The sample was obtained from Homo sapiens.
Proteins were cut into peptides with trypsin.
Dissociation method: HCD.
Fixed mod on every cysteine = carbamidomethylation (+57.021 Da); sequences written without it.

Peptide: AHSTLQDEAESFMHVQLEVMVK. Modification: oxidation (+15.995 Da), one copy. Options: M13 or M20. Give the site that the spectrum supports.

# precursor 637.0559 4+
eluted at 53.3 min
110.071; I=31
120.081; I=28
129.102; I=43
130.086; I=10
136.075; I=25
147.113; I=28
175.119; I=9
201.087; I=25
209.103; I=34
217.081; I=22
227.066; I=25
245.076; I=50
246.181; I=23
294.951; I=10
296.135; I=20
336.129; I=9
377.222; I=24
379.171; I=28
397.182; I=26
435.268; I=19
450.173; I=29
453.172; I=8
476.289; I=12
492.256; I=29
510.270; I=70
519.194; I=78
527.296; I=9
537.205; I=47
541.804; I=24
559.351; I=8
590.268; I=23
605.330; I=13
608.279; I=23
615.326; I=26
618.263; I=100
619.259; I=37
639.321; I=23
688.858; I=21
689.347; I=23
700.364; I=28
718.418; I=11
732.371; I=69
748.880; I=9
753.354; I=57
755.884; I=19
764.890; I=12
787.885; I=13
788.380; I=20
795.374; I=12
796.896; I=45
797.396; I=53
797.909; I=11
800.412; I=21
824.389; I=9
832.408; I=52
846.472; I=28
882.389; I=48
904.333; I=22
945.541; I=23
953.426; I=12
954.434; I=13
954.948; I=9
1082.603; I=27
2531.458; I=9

The site is M13: AHSTLQDEAESFM[Oxidation]HVQLEVMVK. The site that agrees with y9^2 at 541.804, y7 at 846.472 and y9 at 1082.603 is M13 and not M20.

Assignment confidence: confident
Peak assignments:
- 147.113: y1 +K
- 246.181: y2 +V
- 377.222: y3 +M
- 476.289: y4 +V
- 605.330: y5 +E
- 718.418: y6 +L
- 846.472: y7 +Q
- 945.541: y8 +V
- 1082.603: y9 +H
- 541.804: y9^2
- 615.326: y10^2 +M[Oxidation]
- 688.858: y11^2 +F
- 732.371: y12^2 +S
- 796.896: y13^2 +E
- 832.408: y14^2 +A
- 954.434: y16^2 +DE
- 209.103: b2 +AH
- 296.135: b3 +S
- 397.182: b4 +T
- 510.270: b5 +L
- 753.354: b7 +QD
- 882.389: b8 +E
- 953.426: b9 +A
- 129.102: y1-H2O
- 130.086: y1-NH3
- 764.890: y13-CH4SO^2
- 787.885: y13-H2O^2
- 788.380: y13-NH3^2
- 800.412: y14-CH4SO^2
- 379.171: b4-H2O
- 492.256: b5-H2O
- 201.087: internal EA
- 217.081: internal ES
- 227.066: internal DE-H2O
- 245.076: internal DE
- 110.071: H immonium
- 120.081: F immonium
- 797.396: y13^2+i